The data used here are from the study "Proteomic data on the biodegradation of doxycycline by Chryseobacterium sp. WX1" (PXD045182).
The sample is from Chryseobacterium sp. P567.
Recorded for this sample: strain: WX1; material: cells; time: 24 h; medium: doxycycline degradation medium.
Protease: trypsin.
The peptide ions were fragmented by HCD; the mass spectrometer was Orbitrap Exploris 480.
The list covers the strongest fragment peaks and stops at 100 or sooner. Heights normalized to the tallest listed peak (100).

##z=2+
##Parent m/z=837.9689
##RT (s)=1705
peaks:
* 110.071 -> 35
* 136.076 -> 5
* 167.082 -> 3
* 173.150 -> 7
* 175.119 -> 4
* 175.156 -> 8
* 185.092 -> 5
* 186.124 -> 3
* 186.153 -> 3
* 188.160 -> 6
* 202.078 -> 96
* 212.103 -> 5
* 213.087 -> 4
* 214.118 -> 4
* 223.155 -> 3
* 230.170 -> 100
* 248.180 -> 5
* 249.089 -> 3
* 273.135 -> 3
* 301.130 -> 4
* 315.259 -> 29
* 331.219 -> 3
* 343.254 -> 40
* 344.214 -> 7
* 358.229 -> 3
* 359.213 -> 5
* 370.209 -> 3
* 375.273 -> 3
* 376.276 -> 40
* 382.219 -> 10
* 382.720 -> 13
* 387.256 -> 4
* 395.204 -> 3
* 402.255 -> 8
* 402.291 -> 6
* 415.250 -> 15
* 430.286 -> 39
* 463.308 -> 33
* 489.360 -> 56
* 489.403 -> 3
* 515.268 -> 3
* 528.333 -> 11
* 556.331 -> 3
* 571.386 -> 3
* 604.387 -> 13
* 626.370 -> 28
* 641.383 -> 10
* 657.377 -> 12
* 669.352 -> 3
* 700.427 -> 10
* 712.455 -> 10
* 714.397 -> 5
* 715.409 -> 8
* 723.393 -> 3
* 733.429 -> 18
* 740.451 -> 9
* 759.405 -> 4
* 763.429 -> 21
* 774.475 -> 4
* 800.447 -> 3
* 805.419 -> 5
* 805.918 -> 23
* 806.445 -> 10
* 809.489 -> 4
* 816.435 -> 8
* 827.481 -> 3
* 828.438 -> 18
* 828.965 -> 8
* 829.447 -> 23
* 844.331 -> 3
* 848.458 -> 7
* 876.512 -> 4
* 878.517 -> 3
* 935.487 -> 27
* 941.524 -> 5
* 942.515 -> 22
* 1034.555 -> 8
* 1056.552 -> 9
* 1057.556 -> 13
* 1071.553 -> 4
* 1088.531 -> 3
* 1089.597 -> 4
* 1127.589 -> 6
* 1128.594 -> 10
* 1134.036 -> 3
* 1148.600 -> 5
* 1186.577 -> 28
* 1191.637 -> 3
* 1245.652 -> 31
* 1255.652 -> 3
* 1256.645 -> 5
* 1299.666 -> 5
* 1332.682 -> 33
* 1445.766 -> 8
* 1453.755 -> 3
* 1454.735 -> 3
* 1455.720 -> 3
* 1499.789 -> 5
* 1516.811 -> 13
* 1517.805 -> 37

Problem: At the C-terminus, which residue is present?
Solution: The residue is lysine (K).

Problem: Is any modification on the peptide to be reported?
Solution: Yes, record a TMT 6/10/11-plex tag on the N-terminus and a TMT 6/10/11-plex tag on K11.

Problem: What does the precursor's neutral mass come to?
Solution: 1673.923 Da, from (m/z − 1.00728) × 2.

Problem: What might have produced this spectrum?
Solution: {"(tmt)-ISPNVSDEDLK(tmt)": "99%"}

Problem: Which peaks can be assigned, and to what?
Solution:
whole tag	230.17
a1	315.26
b1	343.25
y1	376.28
a2	402.29
b2	430.29
y2	489.36
y3	604.39
b4	641.38
a5	712.46
y4	733.43
b5	740.45
b6	827.48
p-H2O^2	828.97
y5	848.46
y6	935.49
b7	942.52
y7	1034.56
b8	1071.55
y8	1148.60
b9	1186.58
y9	1245.65
b10	1299.67
y10	1332.68

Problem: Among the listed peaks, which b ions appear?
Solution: b1, b2, b4, b5, b6, b7, b8, b9 and b10.

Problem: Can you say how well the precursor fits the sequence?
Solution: Theory gives m/z 837.9694; the error is then -0.5 ppm.